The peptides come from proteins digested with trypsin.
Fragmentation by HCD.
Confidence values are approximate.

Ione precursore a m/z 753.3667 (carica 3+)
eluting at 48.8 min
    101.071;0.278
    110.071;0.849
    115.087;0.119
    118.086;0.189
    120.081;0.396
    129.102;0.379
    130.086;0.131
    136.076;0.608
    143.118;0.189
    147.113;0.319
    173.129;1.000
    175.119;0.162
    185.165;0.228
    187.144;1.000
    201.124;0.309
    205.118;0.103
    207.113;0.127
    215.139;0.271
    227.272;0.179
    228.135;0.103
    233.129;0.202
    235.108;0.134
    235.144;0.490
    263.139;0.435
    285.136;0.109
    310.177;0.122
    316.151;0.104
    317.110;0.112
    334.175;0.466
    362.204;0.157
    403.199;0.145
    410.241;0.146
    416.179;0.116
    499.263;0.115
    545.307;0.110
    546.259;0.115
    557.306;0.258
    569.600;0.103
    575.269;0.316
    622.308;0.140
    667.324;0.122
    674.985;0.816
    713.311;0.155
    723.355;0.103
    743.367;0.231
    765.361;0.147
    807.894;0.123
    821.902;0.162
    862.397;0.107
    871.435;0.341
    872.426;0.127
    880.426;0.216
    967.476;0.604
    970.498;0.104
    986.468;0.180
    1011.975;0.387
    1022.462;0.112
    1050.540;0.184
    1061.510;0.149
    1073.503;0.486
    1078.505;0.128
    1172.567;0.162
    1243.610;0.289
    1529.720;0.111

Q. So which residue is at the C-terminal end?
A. K, lysine.

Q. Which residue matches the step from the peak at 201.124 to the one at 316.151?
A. A gap of 115.027 fits aspartate (D), residue mass 115.027.

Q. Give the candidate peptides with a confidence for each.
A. SLDSNVIASFEQPFSHHGGTK (high, 99%)

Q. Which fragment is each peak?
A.
m/z 173.129: a_2
m/z 110.071: imm H
m/z 967.476: y_9
m/z 120.081: imm F
m/z 129.102: y_1-H2O
m/z 871.435: y_16(2+)
m/z 147.113: y_1
m/z 201.124: b_2
m/z 101.071: imm Q
m/z 880.426: b_16(2+)
m/z 821.902: y_15(2+)
m/z 362.204: y_4
m/z 765.361: y_14(2+)
m/z 130.086: y_1-NH3
m/z 1078.505: y_10-NH3
m/z 416.179: internal DSNV
m/z 499.263: y_5
m/z 317.110: internal DSN
m/z 1529.720: y_14
m/z 316.151: b_3
m/z 723.355: y_7

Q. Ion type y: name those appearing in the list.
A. y1, y4, y5, y7, y9, y14, y15 and y16.